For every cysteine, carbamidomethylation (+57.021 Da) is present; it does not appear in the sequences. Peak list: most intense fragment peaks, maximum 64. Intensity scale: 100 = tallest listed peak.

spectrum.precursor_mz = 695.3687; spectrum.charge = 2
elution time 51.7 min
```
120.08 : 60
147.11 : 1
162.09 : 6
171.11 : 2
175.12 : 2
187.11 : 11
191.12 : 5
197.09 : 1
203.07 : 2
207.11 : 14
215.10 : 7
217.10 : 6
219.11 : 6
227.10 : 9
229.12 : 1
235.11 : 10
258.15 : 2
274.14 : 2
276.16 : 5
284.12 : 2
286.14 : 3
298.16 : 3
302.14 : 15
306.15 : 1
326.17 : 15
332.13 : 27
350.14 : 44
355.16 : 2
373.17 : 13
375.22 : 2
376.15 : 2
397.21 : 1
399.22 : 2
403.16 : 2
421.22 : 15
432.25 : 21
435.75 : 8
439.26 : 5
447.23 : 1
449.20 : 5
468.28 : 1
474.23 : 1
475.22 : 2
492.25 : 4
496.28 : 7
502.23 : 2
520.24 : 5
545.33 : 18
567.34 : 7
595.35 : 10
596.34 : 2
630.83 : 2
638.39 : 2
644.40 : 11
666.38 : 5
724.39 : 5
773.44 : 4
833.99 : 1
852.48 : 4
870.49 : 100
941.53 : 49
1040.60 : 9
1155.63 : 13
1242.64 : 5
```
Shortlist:
  FSDVAPEVLGVEK: confident, 99%
Modifications: none | Formula: C63H100N14O21 | Monoisotopic mass: 1388.7187 Da | Explained intensity: 86% | Bonds covered: 11 of 12 | Protein: nitrate reductase (quinone) (narG, Q577B4) | Residues: 835-847 | Organism: Brucella abortus | Precursor neutral mass: 1388.723 Da
Labelled peaks:
ion	m/z
imm(F)	120.08
y1	147.11
int VA	171.11
int DV-CO	187.11
int SD	203.07
a2	207.11
int DV	215.10
b2-H2O	217.10
int PE	227.10
int EV	229.12
b2	235.11
y2-H2O	258.15
y2	276.16
int SDV-H2O	284.12
int DVA	286.14
int SDV	302.14
int PEV	326.17
b3-H2O	332.13
b3	350.14
int SDVA	373.17
y3	375.22
int VAPE	397.21
int EVLG	399.22
y4	432.25
y8++	435.75
int PEVL	439.26
b4	449.20
a5	492.25
int PEVLG	496.28
b5-H2O	502.23
b5	520.24
y5	545.33
int PEVLGV	595.35
y6	644.40
y7	773.44
y8-H2O	852.48
y8	870.49
y9	941.53
y10	1040.60
y11	1155.63

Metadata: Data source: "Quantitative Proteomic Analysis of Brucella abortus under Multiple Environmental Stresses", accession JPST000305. Sample source (organism): Brucella abortus. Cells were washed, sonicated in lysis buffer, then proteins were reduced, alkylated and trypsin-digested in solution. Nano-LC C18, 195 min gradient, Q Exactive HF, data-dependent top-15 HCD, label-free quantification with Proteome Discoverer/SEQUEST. The sample: strain: 104-M; material: cells. For digestion, trypsin was used.